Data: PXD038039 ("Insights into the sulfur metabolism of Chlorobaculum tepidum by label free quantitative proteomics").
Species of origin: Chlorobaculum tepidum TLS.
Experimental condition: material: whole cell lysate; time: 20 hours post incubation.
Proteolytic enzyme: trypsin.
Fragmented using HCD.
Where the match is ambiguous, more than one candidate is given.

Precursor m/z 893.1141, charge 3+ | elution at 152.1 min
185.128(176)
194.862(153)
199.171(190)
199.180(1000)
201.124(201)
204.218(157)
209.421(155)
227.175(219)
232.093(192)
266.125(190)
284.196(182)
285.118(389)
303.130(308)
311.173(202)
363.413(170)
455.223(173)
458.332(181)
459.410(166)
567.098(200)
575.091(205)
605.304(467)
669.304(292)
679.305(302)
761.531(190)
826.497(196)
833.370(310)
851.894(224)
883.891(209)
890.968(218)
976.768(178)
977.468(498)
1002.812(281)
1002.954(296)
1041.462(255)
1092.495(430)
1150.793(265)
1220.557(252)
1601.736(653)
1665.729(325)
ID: LISGSAVALVTPFHQDGSIDFEAM[Oxidation]R
Confidence: 0.90
Could also be: none found
Modified residues: oxidation on M24; Elemental formula: C118H185N31O38S; Mass error: -0.5 ppm; Organism: Chlorobaculum tepidum; Residues whose order the peaks leave open: S3-V10, P12-D16, G17-S18, I19-D20, F21-R25
Matched peaks: a2 = 199.180, b2 = 227.175, internal-SGS = 232.093, internal-VAL = 284.196, internal-SGSA = 303.130, y5-CH4SO = 605.304, y5 = 669.304, y14 2+ = 833.370, y15-CH4SO 2+ = 851.894, y15 2+ = 883.891, b18 2+ = 890.968, y9-CH4SO = 977.468, y9 = 1041.462, y10-CH4SO = 1092.495, y11-CH4SO = 1220.557, y14-CH4SO = 1601.736, y14 = 1665.729